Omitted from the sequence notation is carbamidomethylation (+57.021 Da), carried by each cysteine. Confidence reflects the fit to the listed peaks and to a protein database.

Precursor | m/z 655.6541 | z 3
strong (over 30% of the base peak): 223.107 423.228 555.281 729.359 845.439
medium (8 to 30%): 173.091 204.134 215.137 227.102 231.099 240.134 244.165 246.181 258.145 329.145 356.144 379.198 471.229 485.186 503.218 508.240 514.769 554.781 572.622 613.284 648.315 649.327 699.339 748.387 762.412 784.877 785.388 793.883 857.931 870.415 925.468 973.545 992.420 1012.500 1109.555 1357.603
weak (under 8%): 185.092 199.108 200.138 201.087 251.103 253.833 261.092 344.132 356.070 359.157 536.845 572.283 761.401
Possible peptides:
- SYKEPEEEKPPFEEVK	90%
Chemical formula: C89H133N19O31
Backbone bonds with an ion: 7 of 15
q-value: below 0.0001
From protein: Ancillary SecYEG translocon subunit/Cell division coordinator CpoB TPR domain-containing protein (aq_1247, O67290)
Organism: Aquifex aeolicus
Stretches of unproven order: S1-Y2, P5-E8, P11-E14, V15-K16
Interpreted peaks:
845.439 y7
223.107 a2
729.359 y12(2+)
423.228 y7(2+)
508.240 b4
613.284 int PEEEK
748.387 y6
784.877 y13-H2O(2+)
246.181 y2
857.931 y14(2+)
240.134 int KE-H2O
485.186 int EPEE
356.144 int EPE
992.420 b8
699.339 int PPFEEV
227.102 int EP
379.198 b3
258.145 int KE
793.883 y13(2+)
251.103 b2
199.108 int EP-CO
359.157 b6-NH3(2+)

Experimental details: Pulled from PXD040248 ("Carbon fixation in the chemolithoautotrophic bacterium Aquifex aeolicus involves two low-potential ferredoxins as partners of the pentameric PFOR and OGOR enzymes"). Taxonomy: Aquifex aeolicus. Shotgun proteomic profiling of the chemolithoautotrophic hyperthermophile Aquifex aeolicus grown on hydrogen, thiosulfate and CO2, to check which carbon fixation enzymes (reverse TCA cycle, putative Wood-Ljungdahl-like pathway) are produced. These two runs are duplicate total-protein extracts prepared with the S-Trap method; there is no experimental contrast. The enzyme used for digestion was trypsin. Spectra were recorded on Q Exactive using HCD fragmentation.